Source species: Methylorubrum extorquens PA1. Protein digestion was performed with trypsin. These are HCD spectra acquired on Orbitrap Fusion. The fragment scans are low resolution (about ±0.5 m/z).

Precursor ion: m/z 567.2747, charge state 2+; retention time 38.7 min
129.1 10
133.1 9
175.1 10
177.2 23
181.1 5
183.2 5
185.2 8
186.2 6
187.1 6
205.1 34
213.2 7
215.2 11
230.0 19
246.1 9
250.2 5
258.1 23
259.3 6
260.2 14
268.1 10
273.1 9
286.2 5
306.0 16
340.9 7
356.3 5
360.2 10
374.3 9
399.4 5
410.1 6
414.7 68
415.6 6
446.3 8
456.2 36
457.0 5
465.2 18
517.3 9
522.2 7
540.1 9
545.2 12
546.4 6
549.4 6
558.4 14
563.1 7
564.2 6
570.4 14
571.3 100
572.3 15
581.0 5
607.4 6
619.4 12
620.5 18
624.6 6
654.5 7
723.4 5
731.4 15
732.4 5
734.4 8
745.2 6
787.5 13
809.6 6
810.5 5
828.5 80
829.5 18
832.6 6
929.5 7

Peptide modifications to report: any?
Yes, this peptide carries carbamidomethylation on C5.

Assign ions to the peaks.
y1 at 175.1; y2 at 246.1; y5 at 571.3; y5++ at 286.2; y6 at 731.4; y7 at 828.5; y7++ at 414.7; y8 at 929.5; y8++ at 465.2; b2 at 205.1; b3 at 306.0; b5 at 563.1; b2-H2O at 187.1; b5-H2O at 545.2; a2 at 177.2; y4-H2O or y8-H2O++ at 456.2; parent-H2O++ at 558.4; y5 isotope at 572.3; y6 isotope at 732.4; y7 isotope at 829.5

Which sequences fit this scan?
GFTPC[Carbamidomethyl]PEVAR (confidence 99%)

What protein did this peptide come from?
Ribonuclease T2 (KEC54_04595, A0AAX3WK43), residues 201 to 210; it is shared, with other genes numbering 1.